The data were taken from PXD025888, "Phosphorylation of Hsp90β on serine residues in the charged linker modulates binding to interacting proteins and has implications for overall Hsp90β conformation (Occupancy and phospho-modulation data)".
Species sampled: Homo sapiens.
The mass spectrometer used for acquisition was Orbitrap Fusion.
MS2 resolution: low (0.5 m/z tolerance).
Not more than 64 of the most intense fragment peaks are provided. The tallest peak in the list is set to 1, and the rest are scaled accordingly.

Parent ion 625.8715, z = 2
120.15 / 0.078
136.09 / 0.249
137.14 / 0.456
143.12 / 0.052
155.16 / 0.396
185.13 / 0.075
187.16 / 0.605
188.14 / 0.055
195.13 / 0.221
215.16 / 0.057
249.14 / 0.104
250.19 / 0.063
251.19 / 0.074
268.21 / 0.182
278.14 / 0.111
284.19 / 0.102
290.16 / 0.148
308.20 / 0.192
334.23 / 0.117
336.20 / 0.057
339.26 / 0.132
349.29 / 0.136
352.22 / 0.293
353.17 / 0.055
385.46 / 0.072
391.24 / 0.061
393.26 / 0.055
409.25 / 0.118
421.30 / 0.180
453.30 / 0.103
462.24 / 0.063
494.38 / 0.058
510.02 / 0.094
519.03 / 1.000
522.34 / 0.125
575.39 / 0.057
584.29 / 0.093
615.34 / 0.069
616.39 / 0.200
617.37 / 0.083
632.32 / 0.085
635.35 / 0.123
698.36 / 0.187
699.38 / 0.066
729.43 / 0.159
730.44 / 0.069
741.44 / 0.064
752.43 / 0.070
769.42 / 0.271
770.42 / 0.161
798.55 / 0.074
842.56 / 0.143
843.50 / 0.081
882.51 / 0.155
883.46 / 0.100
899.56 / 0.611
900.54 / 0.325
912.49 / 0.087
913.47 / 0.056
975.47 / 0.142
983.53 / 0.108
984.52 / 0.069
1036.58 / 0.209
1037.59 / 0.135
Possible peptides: {"TIHGLIYNALK(+8)": "near certain, 99%"}
Modified residues: a heavy SILAC label on K11
Elemental formula: C52[13C]6H95N13[15N]2O15
Mass error: +0.8 ppm
Matched intensity: 68%
Bond coverage: 10 of 10
Stretches of unproven order: none
Assigned peaks: 136.09 imm Y, 137.14 y1-H2O, 155.16 y1, 187.16 a2, 215.16 b2, 251.19 y2-NH3, 268.21 y2, 334.23 b3-H2O, 339.26 y3, 352.22 b3, 353.17 b3 13C, 391.24 b4-H2O, 409.25 b4, 453.30 y4, 494.38 a5, 519.03 y9²⁺, 522.34 b5, 575.39 y10²⁺, 616.39 y5, 635.35 b6, 729.43 y6, 730.44 y6 13C, 798.55 b7, 842.56 y7, 843.50 y7 13C, 882.51 y8-NH3, 883.46 y8-NH3 13C, 899.56 y8, 900.54 y8 13C, 912.49 b8, 913.47 b8 13C, 983.53 b9, 984.52 b9 13C, 1036.58 y9, 1037.59 y9 13C